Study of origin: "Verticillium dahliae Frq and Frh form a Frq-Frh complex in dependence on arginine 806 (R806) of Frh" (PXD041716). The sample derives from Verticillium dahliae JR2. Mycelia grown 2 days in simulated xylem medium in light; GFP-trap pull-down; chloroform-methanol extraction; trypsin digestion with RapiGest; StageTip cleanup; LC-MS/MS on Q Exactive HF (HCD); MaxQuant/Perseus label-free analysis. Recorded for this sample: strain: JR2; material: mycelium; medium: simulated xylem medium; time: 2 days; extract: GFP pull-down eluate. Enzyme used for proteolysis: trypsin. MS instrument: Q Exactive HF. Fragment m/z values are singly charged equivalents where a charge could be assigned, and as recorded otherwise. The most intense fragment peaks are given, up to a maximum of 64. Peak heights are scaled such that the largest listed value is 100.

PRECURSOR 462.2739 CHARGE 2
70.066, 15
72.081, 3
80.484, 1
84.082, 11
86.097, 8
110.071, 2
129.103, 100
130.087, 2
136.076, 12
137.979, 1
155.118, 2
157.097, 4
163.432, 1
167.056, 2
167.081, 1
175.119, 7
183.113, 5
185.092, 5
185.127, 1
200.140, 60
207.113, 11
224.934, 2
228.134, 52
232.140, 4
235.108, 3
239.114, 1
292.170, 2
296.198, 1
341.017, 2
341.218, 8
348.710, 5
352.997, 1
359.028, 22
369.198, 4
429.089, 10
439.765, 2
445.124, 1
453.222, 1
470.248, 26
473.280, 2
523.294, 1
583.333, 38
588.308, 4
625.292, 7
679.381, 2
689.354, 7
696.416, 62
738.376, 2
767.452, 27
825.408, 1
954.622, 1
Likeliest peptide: [Carbamidomethyl]-VAIITHGR
Estimated confidence: fair
Fragment matches:
a1+ 129.103
y6+ 696.416
a2+ 200.140
b2+ 228.134
y5+ 583.333
y7+ 767.452
y4+ 470.248
immonium L/I 86.097
b3+ 341.218
y1+ 175.119
y6++ 348.710
y3+ 369.198
b1+ 157.097
y2+ 232.140
immonium V 72.081
immonium H 110.071
y5++ 292.170
y6-NH3+ 679.381
y4-NH3+ 453.222
int TH 239.114
int AI 185.127